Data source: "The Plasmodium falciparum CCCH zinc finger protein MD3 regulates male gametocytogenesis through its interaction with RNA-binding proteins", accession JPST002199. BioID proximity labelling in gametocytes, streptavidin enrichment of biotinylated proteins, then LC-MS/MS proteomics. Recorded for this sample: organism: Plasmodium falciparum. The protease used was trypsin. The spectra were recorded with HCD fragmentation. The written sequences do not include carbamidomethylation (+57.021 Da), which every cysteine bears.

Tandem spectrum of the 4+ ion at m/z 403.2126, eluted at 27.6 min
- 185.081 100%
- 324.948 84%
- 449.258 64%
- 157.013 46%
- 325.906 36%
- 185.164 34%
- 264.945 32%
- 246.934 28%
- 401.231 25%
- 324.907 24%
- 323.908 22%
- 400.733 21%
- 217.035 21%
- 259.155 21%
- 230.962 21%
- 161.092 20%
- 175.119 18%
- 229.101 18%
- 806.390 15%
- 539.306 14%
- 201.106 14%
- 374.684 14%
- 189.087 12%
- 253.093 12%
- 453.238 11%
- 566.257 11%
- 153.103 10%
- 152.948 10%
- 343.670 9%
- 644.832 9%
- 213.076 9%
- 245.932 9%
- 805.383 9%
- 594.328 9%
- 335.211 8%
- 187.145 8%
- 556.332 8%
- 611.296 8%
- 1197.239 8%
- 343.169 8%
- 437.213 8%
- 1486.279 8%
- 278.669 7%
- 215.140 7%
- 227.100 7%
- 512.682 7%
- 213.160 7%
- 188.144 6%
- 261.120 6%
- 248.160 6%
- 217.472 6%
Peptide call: LAHDEFPMLPQRR - almost certain
Modified residues: none
Elemental formula: C71H112N22O19S
Monoisotopic mass: 1608.8195 Da
Intensity explained: 18%
Cleavages seen: 8 of 12
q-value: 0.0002
Precursor neutral mass: 1608.821 Da
Order taken from the database: L1-H3, P10-R12
Peak identities:
- 185.081 100% "unassigned"
- 324.948 84% "unassigned"
- 449.258 64% "y_7++"
- 157.013 46% "unassigned"
- 325.906 36% "unassigned"
- 185.164 34% "unassigned"
- 264.945 32% "unassigned"
- 246.934 28% "unassigned"
- 401.231 25% "unassigned"
- 324.907 24% "unassigned"
- 323.908 22% "unassigned"
- 400.733 21% "y_6++"
- 217.035 21% "unassigned"
- 259.155 21% "unassigned"
- 230.962 21% "unassigned"
- 161.092 20% "unassigned"
- 175.119 18% "y_1"
- 229.101 18% "unassigned"
- 806.390 15% "unassigned"
- 539.306 14% "y_4-NH3"
- 201.106 14% "unassigned"
- 374.684 14% "unassigned"
- 189.087 12% "unassigned"
- 253.093 12% "unassigned"
- 453.238 11% "unassigned"
- 566.257 11% "b_5"
- 153.103 10% "unassigned"
- 152.948 10% "unassigned"
- 343.670 9% "unassigned"
- 644.832 9% "y_10++"
- 213.076 9% "unassigned"
- 245.932 9% "unassigned"
- 805.383 9% "unassigned"
- 594.328 9% "unassigned"
- 335.211 8% "y_5++"
- 187.145 8% "unassigned"
- 556.332 8% "y_4"
- 611.296 8% "unassigned"
- 1197.239 8% "unassigned"
- 343.169 8% "unassigned"
- 437.213 8% "b_4"
- 1486.279 8% "unassigned"
- 278.669 7% "y_4++"
- 215.140 7% "unassigned"
- 227.100 7% "unassigned"
- 512.682 7% "unassigned"
- 213.160 7% "unassigned"
- 188.144 6% "unassigned"
- 261.120 6% "unassigned"
- 248.160 6% "unassigned"
- 217.472 6% "unassigned"